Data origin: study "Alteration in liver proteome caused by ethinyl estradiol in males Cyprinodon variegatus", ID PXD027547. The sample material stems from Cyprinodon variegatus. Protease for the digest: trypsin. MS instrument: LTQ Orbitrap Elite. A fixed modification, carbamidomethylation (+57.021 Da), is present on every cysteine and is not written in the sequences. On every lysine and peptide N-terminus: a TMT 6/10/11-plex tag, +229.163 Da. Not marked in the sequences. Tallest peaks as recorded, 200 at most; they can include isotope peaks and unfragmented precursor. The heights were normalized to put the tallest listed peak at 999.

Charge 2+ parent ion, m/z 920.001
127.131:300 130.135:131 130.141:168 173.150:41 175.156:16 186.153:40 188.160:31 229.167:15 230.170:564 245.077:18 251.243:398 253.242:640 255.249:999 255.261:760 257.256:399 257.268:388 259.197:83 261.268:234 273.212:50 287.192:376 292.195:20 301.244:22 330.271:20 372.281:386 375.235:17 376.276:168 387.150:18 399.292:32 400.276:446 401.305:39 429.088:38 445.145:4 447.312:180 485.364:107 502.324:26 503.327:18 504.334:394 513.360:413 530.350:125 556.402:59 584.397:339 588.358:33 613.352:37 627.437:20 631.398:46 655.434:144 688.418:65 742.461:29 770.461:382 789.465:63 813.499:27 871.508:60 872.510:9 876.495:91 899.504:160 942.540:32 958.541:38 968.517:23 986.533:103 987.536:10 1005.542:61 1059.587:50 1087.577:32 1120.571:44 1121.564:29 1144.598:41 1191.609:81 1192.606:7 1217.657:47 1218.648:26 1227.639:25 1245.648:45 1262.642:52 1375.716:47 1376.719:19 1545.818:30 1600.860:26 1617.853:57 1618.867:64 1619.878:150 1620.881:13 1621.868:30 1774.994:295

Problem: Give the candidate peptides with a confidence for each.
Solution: {"GILAADESTGTM(ox)AK": "very high"}

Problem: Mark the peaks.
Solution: y1 (376.276), y2 (447.312), b1 (287.192), b2 (400.276), b3 (513.360), b4 (584.397), b5 (655.434), b6 (770.461), b7 (899.504), b8 (986.533), b9 (1087.577), b10 (1144.598), b11 (1245.648), y3-CH4SO (530.350), y4-CH4SO (631.398), y5-CH4SO (688.418), y6-CH4SO (789.465), y7-CH4SO (876.495), y8-CH4SO (1005.542), y9-CH4SO (1120.571), y10-CH4SO (1191.609), y11-CH4SO (1262.642), b8-H2O (968.517), b11-H2O (1227.639), a1 (259.197), a2 (372.281), a3 (485.364), a4 (556.402), a5 (627.437), a6 (742.461), a7 (871.508), a8 (958.541), a9 (1059.587), a11 (1217.657), int. AADE (387.150), whole tag (230.170), reporter ion (127.131), reporter ion (130.135), reporter ion (130.141), a7 M+1 (872.510), b8 M+1 (987.536), y9-CH4SO M+1 (1121.564), y10-CH4SO M+1 (1192.606)

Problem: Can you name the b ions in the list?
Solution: b1, b2, b3, b4, b5, b6, b7, b8, b9, b10 and b11.

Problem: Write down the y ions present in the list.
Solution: y1 and y2.

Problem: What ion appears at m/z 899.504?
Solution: m/z 899.504 corresponds to b7, i.e. the first 7 residues (GILAADE), charge 1+.

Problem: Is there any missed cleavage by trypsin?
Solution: Zero missed sites.